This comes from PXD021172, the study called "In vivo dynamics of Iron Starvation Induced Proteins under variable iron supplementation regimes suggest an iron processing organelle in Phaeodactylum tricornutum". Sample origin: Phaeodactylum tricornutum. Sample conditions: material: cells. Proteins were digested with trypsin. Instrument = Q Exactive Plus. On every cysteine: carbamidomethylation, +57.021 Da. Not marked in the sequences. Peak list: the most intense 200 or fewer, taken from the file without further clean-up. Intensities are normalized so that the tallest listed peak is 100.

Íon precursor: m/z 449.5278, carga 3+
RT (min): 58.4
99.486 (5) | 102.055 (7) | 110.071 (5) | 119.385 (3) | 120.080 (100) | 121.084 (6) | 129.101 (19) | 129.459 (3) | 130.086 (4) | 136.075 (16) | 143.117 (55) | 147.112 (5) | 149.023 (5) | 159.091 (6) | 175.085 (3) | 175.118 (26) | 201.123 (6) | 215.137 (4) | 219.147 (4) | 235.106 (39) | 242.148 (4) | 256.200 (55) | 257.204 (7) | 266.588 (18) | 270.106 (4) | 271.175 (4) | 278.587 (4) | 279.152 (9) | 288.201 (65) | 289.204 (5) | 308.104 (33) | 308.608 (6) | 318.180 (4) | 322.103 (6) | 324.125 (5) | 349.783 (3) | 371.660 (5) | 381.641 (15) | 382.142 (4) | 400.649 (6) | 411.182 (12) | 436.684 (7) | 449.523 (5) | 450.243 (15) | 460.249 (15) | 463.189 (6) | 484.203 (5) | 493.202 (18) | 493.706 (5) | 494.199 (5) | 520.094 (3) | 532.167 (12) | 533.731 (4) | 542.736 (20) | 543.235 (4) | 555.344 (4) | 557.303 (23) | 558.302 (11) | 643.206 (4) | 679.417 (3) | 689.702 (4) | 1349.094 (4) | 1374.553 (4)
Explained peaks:
ion	m/z
y1 +R	175.118
y2 +L	288.201
y4 +GD	460.249
y5 +P	557.303
y5²⁺	279.152
y9²⁺	493.202
y10²⁺ +V	542.736
y11³⁺ +F	411.182
b6	643.206
y2-NH3	271.175
y9-H2O²⁺	484.203
y10-H2O²⁺	533.731
a2	235.106
precursor³⁺	449.523
internal-PGD	270.106
Imm-F	120.080
Imm-F M+1	121.084
y2 M+1	289.204
y9²⁺ M+1	493.706
y10²⁺ M+1	543.235
y5 M+1	558.302
Possible peptides:
- DFVGGEFPGDLR with a calcium ion in place of two protons (+37.947 Da); the site is not settled (0.90)
Organism: Phaeodactylum tricornutum
Neutral mass: 1345.562 Da